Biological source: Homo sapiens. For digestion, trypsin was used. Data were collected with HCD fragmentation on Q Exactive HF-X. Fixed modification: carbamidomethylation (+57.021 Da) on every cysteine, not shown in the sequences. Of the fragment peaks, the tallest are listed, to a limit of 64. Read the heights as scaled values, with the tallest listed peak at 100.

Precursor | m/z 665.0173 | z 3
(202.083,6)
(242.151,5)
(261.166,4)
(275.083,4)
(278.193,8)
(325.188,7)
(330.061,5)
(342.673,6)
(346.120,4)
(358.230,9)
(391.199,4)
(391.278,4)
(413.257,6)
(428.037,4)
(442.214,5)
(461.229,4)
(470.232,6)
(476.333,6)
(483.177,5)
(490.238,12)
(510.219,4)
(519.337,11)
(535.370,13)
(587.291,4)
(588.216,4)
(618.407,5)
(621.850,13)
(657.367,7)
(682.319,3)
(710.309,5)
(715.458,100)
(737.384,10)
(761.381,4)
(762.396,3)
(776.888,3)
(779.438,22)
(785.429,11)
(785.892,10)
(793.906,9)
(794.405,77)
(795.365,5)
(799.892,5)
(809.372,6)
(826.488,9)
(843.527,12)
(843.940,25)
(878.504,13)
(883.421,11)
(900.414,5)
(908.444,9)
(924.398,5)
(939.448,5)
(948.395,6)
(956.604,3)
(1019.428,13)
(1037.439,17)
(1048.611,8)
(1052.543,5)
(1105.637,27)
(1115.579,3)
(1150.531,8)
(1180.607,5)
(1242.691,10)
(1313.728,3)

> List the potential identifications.
ER[Label:13C(6)]ES[Phospho]PPPSALQPVQLPR[Label:13C(6)] (99%)

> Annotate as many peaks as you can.
y6 715.458, b9 1037.439, b9-H2O 1019.428, y7 843.527, b4-H3PO4 490.238, y4 519.337, y7-NH3 826.488, y6^2 358.230, b10 1150.531, y2 278.193, int. QPV 325.188, b8-H2O 948.395, b6-H3PO4^2 342.673, b9-H3PO4^2 470.232, b11-H3PO4 1180.607, y5 618.407, int. LQ 242.151, b10-H3PO4 1052.543, b7-H3PO4^2 391.199, y3 391.278, b5-H3PO4 587.291, b4 588.216, y2-NH3 261.166, b9-H2O^2 510.219, y8 956.604

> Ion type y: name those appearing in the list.
y2, y3, y4, y5, y6, y7 and y8.

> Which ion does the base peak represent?
The m/z 715.458 peak is y6, meaning the last 6 residues (PVQLPR), charge 1+.